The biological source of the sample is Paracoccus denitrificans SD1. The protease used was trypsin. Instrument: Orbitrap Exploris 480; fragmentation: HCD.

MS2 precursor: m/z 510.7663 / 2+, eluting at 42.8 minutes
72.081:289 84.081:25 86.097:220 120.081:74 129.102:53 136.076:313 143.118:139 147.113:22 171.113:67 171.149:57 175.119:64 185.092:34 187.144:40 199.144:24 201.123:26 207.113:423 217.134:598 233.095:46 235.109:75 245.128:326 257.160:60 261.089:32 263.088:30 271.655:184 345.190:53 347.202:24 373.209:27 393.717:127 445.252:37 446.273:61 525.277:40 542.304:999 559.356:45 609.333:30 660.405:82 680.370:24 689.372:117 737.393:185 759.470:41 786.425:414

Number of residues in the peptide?
9 residues.

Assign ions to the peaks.
72.081 = immonium V, 120.081 = immonium F, 136.076 = immonium Y, 175.119 = y1, 207.113 = a2, 217.134 = PF-CO internal, 235.109 = b2, 245.128 = PF internal, 257.160 = y2-NH3, 271.655 = y5(2+), 345.190 = y6(2+), 393.717 = y7(2+), 445.252 = y4, 525.277 = y5-NH3, 542.304 = y5, 689.372 = y6, 786.425 = y7

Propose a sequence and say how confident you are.
AYPFPGNVR
Chance of being right: 99%

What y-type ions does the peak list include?
y1, y4, y5, y6 and y7.

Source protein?
DNA-binding transcriptional regulator NtrC (Pden_4129, A1B9J9), residues 331 to 339.